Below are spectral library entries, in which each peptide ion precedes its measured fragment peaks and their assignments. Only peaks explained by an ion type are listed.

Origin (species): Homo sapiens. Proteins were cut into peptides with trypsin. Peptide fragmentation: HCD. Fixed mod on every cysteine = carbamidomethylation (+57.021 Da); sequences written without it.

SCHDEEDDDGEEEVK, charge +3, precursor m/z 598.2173
102.055	65	imm(E)
110.071	23	imm(H)
129.103	88	y1-H2O+
130.086	41	y1-NH3+
147.112	87	y1+
187.071	23	internal GE
231.060	29	internal DD
246.181	47	y2+
259.093	24	internal EE
357.211	22	y3-H2O+
375.225	23	y3+
437.138	26	b7++
494.646	30	b8++
500.157	41	b4+
504.266	73	y4+
629.197	59	b5+
690.328	100	y6+
758.230	23	b6+
805.356	75	y7+
873.259	26	b7+
920.375	33	y8+
Confidence: very high, 99%

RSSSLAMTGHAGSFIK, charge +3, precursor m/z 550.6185
104.053	38	imm(M)
110.071	89	imm(H)
120.081	42	imm(F)
129.102	87	y1-H2O+
130.086	79	y1-NH3+
147.113	100	y1+
173.128	8	internal SL-CO
201.124	10	internal SL
260.197	16	y2+
380.211	44	y7++
408.719	19	y8++
418.204	17	b4+
459.246	15	y9++
503.290	10	a5+
514.750	57	b10++
531.288	41	b5+
544.613	13	precursor-H2O+++
544.950	21	precursor-NH3+++
574.326	15	a6+
578.777	43	b12++
602.325	86	b6+
613.290	83	b13-H2O++
622.293	46	b13++
686.824	67	b14-H2O++
695.831	33	b14++
733.366	36	b7+
738.871	16	y15-NH3++
759.411	20	y7+
816.433	29	y8+
834.416	18	b8+
863.438	11	a9+
891.434	55	b9+
917.478	29	y9+
1048.529	10	y10+
Confidence: very high, 99%

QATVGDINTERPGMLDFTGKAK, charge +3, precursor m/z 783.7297
101.071	6	a1+
120.081	6	imm(F)
129.102	25	y1-H2O+
131.081	26	internal TG-CO
147.113	8	y1+
155.081	14	internal PG
159.076	23	internal TG
172.108	17	a2+
182.092	10	b2-H2O+
186.123	9	internal GK
200.103	19	b2+
203.102	9	internal TE-CO
213.087	7	internal TE-H2O
218.150	8	y2+
231.097	11	internal TE
272.123	6	internal VGD
283.140	12	b3-H2O+
284.123	13	b3-NH3+
301.151	7	b3+
382.210	6	b4-H2O+
383.192	8	b4-NH3+
651.382	10	y6+
775.903	8	y14++
777.729	83	precursor-H2O+++
832.922	28	y15++
840.904	7	b16-H2O++
889.466	32	y16++
946.979	19	y17++
966.491	7	y18-H2O++
966.979	13	y18-NH3++
975.490	100	y18++
993.464	6	b19-H2O++
1025.026	25	y19++
1075.549	47	y20++
1111.065	8	y21++
Confidence: very high, 99%